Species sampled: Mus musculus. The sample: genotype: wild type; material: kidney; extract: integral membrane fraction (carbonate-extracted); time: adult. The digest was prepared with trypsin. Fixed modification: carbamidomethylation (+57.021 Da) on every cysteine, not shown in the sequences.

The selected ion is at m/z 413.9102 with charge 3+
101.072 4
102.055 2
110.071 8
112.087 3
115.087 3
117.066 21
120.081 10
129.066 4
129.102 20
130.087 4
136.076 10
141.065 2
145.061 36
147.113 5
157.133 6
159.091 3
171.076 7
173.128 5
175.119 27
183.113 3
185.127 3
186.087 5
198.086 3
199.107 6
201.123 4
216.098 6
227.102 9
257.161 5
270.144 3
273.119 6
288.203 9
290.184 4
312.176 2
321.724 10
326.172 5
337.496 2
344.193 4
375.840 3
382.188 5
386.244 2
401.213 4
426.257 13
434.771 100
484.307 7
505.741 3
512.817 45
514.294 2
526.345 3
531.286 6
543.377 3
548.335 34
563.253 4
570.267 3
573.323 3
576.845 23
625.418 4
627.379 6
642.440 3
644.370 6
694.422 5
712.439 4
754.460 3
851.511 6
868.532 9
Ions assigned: 175.12 is y1 +R, 543.38 is y4 +VLR, 642.44 is y5 +V, 321.72 is y5 2+, 386.24 is y6 2+ +E, 868.53 is y7 +P, 434.77 is y7 2+, 484.31 is y8 2+ +V, 512.82 is y9 2+ +G, 548.34 is y10 2+ +A, 576.85 is y11 2+ +G, 145.06 is b2 +SG, 216.10 is b3 +A, 273.12 is b4 +G, 526.35 is y4-NH3, 625.42 is y5-NH3, 754.46 is y6-NH3, 851.51 is y7-NH3, 426.26 is y7-NH3 2+, 198.09 is b3-H2O, 117.07 is a2, 101.07 is int(GA-CO), 129.07 is int(GA), 186.09 is int(GAG), 199.11 is int(PE-CO), 227.10 is int(PE), 326.17 is int(VPE), 694.42 is int(PEVVLR), 102.06 is imm. E, 112.09 is imm. R-NH3
First choice: SGAGVPEVVLRR
Confidence: almost certain, 99%
Modified residues: none; Error: -0.6 ppm; Backbone bonds with an ion: 9 of 11; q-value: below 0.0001; Protein match: Nicastrin (Ncstn, P57716); Position in protein: 403-414; Protein's organism: Mus musculus